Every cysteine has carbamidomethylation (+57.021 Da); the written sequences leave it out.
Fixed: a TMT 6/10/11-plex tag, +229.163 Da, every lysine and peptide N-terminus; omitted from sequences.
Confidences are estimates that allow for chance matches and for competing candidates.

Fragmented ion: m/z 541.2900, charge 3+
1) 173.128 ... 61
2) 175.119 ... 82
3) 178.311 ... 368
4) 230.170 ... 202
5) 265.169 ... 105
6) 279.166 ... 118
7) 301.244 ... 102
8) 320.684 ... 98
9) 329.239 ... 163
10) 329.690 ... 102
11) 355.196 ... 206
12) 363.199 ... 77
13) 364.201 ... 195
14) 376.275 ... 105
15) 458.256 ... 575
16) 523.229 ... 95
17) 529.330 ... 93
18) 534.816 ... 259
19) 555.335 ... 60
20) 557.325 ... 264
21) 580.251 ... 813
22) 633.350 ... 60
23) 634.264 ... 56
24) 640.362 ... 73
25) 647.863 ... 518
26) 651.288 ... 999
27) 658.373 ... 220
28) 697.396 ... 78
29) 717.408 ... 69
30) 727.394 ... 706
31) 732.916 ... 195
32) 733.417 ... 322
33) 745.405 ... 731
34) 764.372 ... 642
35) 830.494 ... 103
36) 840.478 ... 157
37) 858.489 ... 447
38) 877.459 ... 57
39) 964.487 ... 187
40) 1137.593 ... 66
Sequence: NNVTSIIAGCTSR (0.99)
Mods: only the fixed ones
Formula: C63[13C]4H117N20[15N]O23S
Precursor mass error: +1.6 ppm
Matched intensity: 68%
Bond coverage: 10 of 12
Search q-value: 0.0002
Observed mass: 1620.848 Da
Order not fixed by the main ion series: N1-N2, T11-S12
Peak annotations: 175.119 -> y1, 230.170 -> whole tag, 363.199 -> y3, 458.256 -> b2, 523.229 -> y4, 529.330 -> a3, 557.325 -> b3, 580.251 -> y5, 634.264 -> y6-NH3, 640.362 -> b4-H2O, 651.288 -> y6, 658.373 -> b4, 717.408 -> a5, 727.394 -> b5-H2O, 745.405 -> b5, 764.372 -> y7, 830.494 -> a6, 840.478 -> b6-H2O, 858.489 -> b6, 877.459 -> y8, 964.487 -> y9

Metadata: This one is from Arabidopsis thaliana. Conditions of this sample: strain: Col-4; material: seedlings; genotype: wild type; medium: half-strength Murashige and Skoog, 1% sucrose, agar; fraction: 5. Proteins were subjected to digestion with trypsin. Which instrument and fragmentation? Orbitrap Fusion Lumos and HCD.